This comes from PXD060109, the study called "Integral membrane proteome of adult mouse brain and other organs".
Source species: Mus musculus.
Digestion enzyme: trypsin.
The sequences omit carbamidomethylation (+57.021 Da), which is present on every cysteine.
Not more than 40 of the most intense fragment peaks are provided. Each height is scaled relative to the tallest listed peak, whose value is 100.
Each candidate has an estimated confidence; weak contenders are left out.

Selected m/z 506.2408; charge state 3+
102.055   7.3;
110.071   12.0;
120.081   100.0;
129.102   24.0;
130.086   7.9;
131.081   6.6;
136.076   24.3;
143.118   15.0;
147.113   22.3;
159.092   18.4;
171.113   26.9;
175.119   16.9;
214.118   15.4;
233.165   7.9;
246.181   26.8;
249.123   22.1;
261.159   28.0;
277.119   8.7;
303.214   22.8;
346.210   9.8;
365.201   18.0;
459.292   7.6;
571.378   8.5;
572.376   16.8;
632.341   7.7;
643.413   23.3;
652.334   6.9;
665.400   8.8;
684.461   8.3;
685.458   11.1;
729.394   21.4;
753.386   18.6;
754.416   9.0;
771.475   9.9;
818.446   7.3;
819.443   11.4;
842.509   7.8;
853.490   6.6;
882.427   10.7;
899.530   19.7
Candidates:
* FEATWETAYDKR (almost certain)
Modifications: none
Elemental formula: C69H97N17O22
Mass error: +0.8 ppm
Intensity explained: 39%
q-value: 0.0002
Organism: Mus musculus
Order not shown by the fragments: F1-E2, A3-W5, A8-D10
Ion assignments:
120.081  imm. F
136.076  imm. Y
303.214  y2
249.123  a2
753.386  y6
159.092  imm. W
175.119  y1
882.427  y7
277.119  b2
102.055  imm. E
652.334  y5
Further peaks fit a co-eluting peptide: LGAQALLGAAK [z=2] - y1 147.113, b2 171.113, y4 346.210, y5 459.292, y6 572.376, y7 643.413, y8 771.475, y9 842.509, y10 899.530